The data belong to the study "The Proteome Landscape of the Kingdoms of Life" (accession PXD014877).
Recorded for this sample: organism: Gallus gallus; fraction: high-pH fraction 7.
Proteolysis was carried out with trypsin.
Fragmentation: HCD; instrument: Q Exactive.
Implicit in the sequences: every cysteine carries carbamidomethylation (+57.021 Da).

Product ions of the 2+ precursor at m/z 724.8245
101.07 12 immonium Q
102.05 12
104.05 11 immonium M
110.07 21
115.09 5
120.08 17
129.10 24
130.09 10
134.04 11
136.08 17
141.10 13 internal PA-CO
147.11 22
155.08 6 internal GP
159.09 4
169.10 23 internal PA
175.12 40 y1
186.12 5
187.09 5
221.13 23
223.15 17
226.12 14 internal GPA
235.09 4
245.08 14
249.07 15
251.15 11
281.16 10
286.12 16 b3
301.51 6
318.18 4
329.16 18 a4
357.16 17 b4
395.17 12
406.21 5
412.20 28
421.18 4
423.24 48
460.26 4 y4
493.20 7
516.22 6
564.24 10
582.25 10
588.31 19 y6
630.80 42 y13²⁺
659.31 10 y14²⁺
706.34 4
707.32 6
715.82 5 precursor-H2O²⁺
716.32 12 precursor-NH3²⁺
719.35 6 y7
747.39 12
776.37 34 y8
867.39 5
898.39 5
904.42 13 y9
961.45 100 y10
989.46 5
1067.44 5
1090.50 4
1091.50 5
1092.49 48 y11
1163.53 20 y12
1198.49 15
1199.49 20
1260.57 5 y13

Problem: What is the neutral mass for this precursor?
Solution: First m/z − 1.00728, then × 2: 1447.634 Da.

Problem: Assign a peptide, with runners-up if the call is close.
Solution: MGPAMGQGMGAGIDR
Confidence: 99%

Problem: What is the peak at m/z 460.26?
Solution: Assignment for m/z 460.26: y4, i.e. the last 4 residues (GIDR), charge 1+.

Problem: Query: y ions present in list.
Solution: y1, y4, y6, y7, y8, y9, y10, y11, y12, y13 and y14.